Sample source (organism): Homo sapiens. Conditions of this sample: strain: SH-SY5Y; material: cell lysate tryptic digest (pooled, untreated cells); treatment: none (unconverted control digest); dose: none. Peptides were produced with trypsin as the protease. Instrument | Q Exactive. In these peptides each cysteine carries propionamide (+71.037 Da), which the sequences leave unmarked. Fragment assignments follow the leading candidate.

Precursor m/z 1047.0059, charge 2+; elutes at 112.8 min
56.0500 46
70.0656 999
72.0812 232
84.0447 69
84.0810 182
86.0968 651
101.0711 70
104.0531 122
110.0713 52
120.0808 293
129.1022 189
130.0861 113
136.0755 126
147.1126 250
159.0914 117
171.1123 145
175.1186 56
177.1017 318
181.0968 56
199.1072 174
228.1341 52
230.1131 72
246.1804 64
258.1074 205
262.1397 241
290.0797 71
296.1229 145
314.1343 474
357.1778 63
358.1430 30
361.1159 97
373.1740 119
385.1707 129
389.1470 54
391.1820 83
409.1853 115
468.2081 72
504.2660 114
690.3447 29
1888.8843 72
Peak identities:
ion	m/z
Imm-P	70.0656
Imm-E-H2O	84.0447
Imm-K-NH3	84.0810
Imm-L/I	86.0968
Imm-F	120.0808
y1-H2O	129.1022
y1-NH3	130.0861
y1	147.1126
Imm-W	159.0914
int. PT-CO	171.1123
a2	177.1017
int. PT-H2O	181.0968
int. PT	199.1072
y2	262.1397
int. PTD-H2O	296.1229
int. PTD	314.1343
y3-H2O	373.1740
int. PTDA	385.1707
y3	391.1820
y4	504.2660
y5	690.3447
First choice: GFPTDATLDDIKEWLEDK
P(correct): 90%
Other contenders: n/a
Modifications: none | Formula: C94H141N21O33 | Calculated monoisotopic mass: 2092.0001 Da | Error: -1.3 ppm | Share of listed intensity explained: 75% | Cleavages seen: 5 of 17 | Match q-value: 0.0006 | Protein's organism: Homo sapiens | Precursor neutral mass: 2091.997 Da